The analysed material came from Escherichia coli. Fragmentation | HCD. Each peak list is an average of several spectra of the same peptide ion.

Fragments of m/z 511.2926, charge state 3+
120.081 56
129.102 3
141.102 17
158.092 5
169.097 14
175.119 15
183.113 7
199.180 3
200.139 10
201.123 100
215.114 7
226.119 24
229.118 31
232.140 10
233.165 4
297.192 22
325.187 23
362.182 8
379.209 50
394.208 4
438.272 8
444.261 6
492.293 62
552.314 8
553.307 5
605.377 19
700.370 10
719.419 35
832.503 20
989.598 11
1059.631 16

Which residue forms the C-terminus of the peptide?
The residue is arginine (R).

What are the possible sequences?
DIFPAGVINILFGR
Est. probability: 99%

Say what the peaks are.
[(175.12, "y1"), (232.14, "y2"), (379.21, "y3"), (492.29, "y4"), (605.38, "y5"), (719.42, "y6"), (832.50, "y7"), (1059.63, "y10"), (229.12, "b2"), (700.37, "b7"), (158.09, "y1-NH3"), (215.11, "y2-NH3"), (362.18, "y3-NH3"), (201.12, "a2"), (141.10, "int(PA-CO)"), (169.10, "int(PA)"), (226.12, "int(PAG)"), (325.19, "int(PAGV)"), (438.27, "int(PAGVI)"), (552.31, "int(PAGVIN)"), (120.08, "F immonium")]

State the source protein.
Gamma-aminobutyraldehyde dehydrogenase (patD, P77674), residues 190 to 203.

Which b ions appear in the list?
b2 and b7.